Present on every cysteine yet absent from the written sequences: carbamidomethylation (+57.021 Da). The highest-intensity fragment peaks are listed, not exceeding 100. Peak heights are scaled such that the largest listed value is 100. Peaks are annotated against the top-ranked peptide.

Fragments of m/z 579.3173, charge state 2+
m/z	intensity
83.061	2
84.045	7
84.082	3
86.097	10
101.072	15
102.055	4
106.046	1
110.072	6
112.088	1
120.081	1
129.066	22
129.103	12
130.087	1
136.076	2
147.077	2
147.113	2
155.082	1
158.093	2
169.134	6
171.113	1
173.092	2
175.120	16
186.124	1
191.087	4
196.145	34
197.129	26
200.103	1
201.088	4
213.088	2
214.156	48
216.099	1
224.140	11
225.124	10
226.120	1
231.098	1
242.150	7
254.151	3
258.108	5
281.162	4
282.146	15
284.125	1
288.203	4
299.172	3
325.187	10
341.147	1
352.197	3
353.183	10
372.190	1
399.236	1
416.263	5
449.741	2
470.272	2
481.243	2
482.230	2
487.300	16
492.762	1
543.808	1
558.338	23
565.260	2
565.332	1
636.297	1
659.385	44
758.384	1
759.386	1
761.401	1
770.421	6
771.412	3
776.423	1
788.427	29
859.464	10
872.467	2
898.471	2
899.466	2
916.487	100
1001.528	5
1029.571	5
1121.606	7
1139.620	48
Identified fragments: 175.120 -> y1, 288.203 -> y2, 416.263 -> y3, 487.300 -> y4, 558.338 -> y5, 659.385 -> y6, 788.427 -> y7, 859.464 -> y8, 916.487 -> y9, 1029.571 -> y10, 242.150 -> b2, 299.172 -> b3, 158.093 -> y1-NH3, 399.236 -> y3-NH3, 470.272 -> y4-NH3, 770.421 -> y7-H2O, 898.471 -> y9-H2O, 899.466 -> y9-NH3, 449.741 -> y9-H2O++, 224.140 -> b2-H2O, 225.124 -> b2-NH3, 281.162 -> b3-H2O, 282.146 -> b3-NH3, 352.197 -> b4-H2O, 353.183 -> b4-NH3, 481.243 -> b5-H2O, 482.230 -> b5-NH3, 101.072 -> a1, 214.156 -> a2, 129.066 -> int. GA, 155.082 -> int. TA-H2O, 171.113 -> int. IG, 173.092 -> int. TA, 200.103 -> int. AQ, 201.088 -> int. AE, 213.088 -> int. ET-H2O, 231.098 -> int. ET, 258.108 -> int. GAE, 372.190 -> int. TAAQ, 84.045 -> Imm-E-H2O, 86.097 -> Imm-L/I, 102.055 -> Imm-E, 112.088 -> Imm-R-NH3
First choice: QIGAETAAQLR
Match probability: 0.99
Mass error: +0.0 ppm | Bond coverage: 10 of 10 | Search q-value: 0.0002 | Organism: Streptomyces rimosus

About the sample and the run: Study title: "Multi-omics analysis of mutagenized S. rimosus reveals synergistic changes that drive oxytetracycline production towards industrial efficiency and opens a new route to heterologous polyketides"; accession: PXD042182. The sample was prepared from Streptomyces rimosus subsp. rimosus. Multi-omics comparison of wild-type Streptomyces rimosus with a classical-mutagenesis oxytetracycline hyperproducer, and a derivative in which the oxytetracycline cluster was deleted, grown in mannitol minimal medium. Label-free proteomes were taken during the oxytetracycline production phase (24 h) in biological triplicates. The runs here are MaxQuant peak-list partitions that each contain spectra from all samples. Recorded for this sample: material: cells. Enzymatic digestion was performed using trypsin. The instrument in this experiment was Q Exactive HF. Fragments with a clear isotope pattern were recalculated as singly charged ions.